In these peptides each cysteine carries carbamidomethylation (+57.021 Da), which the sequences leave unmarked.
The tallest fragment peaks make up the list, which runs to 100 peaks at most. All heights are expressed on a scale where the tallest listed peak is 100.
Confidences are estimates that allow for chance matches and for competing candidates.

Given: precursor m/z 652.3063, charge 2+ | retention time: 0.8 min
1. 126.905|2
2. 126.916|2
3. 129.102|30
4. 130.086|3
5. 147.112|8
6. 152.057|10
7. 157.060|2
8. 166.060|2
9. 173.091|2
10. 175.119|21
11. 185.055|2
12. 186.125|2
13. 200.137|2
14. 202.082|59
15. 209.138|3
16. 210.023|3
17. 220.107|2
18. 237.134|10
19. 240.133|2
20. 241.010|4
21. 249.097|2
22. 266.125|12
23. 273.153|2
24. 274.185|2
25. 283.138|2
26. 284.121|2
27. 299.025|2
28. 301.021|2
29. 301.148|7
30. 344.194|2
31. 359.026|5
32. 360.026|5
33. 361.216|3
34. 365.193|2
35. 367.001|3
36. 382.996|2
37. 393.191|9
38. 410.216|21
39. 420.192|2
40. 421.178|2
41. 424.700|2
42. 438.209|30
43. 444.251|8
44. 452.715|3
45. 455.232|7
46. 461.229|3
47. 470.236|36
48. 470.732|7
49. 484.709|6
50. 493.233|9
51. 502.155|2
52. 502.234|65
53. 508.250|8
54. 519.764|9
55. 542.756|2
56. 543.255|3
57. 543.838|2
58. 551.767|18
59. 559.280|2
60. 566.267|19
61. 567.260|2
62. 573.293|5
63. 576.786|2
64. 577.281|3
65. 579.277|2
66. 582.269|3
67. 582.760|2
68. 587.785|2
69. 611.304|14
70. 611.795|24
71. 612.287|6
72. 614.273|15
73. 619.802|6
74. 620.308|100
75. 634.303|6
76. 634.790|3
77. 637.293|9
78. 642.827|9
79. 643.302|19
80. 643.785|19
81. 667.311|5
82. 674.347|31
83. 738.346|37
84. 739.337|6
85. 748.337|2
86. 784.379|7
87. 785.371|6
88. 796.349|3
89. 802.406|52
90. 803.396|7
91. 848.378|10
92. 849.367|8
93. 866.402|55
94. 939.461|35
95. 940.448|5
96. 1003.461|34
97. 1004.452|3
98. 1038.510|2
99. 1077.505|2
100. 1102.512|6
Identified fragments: y1 at 175.119 | y2 at 274.185 | y3 at 361.216 | y4 at 508.250 | y5 at 637.293 | y6 at 738.346 | y7 at 866.402 | y8 at 1003.461 | y8^2+ at 502.234 | y9 at 1102.512 | y9^2+ at 551.767 | b2 at 202.082 | b3 at 301.148 | b4 at 438.209 | b5 at 566.267 | b6 at 667.311 | b7 at 796.349 | y3-NH3 at 344.194 | y6-CH4SO at 674.347 | y7-CH4SO at 802.406 | y7-H2O at 848.378 | y7-NH3 at 849.367 | y7-H2O^2+ at 424.700 | y8-CH4SO at 939.461 | y8-CH4SO^2+ at 470.236 | y8-H2O^2+ at 493.233 | y9-H2O^2+ at 542.756 | y9-NH3^2+ at 543.255 | b2-NH3 at 185.055 | b3-H2O at 283.138 | b3-NH3 at 284.121 | b4-H2O at 420.192 | b4-NH3 at 421.178 | a3 at 273.153 | a4 at 410.216 | precursor-CH4SO^2+ at 620.308 | precursor-H2O^2+ at 643.302 | precursor-NH3^2+ at 643.785 | internal VH-CO at 209.138 | internal VH at 237.134 | internal HQ at 266.125 | internal VHQ at 365.193
Suggested sequence: SNVHQTEM[Oxidation]SVR 99%
Modified residues: oxidation on M8 | Elemental formula: C51H86N18O20S | Theoretical neutral mass: 1302.5986 Da | Bonds covered: 9 of 10 | Observed mass: 1302.598 Da | Order not shown by the fragments: S1-N2

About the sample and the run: Protein cleavage by trypsin. These are HCD spectra.